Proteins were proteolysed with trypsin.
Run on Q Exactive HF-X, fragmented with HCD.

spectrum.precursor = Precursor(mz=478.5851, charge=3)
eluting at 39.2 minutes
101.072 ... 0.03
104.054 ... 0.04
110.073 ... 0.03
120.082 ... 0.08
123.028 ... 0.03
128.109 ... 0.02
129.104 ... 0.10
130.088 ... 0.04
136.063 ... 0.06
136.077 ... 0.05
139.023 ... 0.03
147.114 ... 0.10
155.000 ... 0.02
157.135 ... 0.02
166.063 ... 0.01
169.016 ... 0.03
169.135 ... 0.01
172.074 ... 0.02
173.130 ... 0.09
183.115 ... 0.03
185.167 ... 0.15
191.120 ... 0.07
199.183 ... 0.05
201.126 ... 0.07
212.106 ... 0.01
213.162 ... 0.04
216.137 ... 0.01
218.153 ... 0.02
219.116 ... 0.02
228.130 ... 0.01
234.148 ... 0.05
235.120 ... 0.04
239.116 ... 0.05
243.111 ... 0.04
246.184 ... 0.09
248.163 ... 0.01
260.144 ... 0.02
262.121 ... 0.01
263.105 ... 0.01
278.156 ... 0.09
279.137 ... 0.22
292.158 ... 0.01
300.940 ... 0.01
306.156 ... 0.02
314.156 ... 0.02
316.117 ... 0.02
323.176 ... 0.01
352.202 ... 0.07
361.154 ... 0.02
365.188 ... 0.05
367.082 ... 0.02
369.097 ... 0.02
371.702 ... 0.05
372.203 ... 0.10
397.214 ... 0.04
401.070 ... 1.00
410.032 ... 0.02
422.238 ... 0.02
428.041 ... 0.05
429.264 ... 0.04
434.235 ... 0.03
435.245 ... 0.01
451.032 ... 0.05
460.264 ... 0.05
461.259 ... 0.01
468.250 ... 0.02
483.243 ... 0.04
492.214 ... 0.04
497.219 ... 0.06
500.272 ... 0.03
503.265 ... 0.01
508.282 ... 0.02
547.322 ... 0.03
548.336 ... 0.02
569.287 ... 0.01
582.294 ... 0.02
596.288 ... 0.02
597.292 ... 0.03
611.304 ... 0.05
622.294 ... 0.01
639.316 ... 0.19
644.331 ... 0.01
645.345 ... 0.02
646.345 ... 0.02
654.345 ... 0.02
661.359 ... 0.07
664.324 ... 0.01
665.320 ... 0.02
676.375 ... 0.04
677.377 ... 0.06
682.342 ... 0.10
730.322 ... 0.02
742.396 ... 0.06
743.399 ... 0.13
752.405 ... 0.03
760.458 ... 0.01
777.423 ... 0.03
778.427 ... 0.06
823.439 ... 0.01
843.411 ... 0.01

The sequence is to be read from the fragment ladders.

The precursor ion (m/z 478.5851, charge 3+) has a neutral mass of 1432.733 Da.

The y series is read from the C-terminus and starts from water plus a proton (19.018):
y1 147.114: +128.096 = K
y2 234.148: +87.034 = S
y3 397.214: +163.066 = Y
y4 468.250: +71.036 = A
y5 582.294: +114.044 = N
y6 639.316: +57.022 = G
y7 752.405: +113.089 = L/I
y8 823.439: +71.034 = A
Intact peptide (MH+) less the final y ion: 610.30 = an open gap

b ladder, starting at 1.007 for a proton, read from the N-terminus:
b2 239.116: +238.109 = maybe H + T; order not shown
b3 352.202: +113.086 = L/I
b4 483.243: +131.041 = M
b5 611.304: +128.061 = Q
b6 682.342: +71.038 = A

The steps fix <gap 238.109>LMQALGNAYSK, where a mass stands for residues that they leave open. Mass does not tell L from I, so L stands for either.

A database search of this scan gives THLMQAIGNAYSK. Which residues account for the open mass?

238.109 = TH (calculated 238.107)
Whole peptide: calculated 1432.713 Da, measured 1432.733.

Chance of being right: 0.99
Peak labels:
101.072	imm. Q
104.054	imm. M
110.073	imm. H
129.104	y1-H2O
130.088	y1-NH3
136.077	imm. Y
147.114	y1
216.137	y2-H2O
234.148	y2
239.116	b2
243.111	int GNA
306.156	b5(2+)
352.202	b3
397.214	y3
468.250	y4
483.243	b4
582.294	y5
611.304	b5
622.294	y6-NH3
639.316	y6
654.345	a6
664.324	b6-H2O
665.320	b6-NH3
682.342	b6
752.405	y7
777.423	b7-H2O
823.439	y8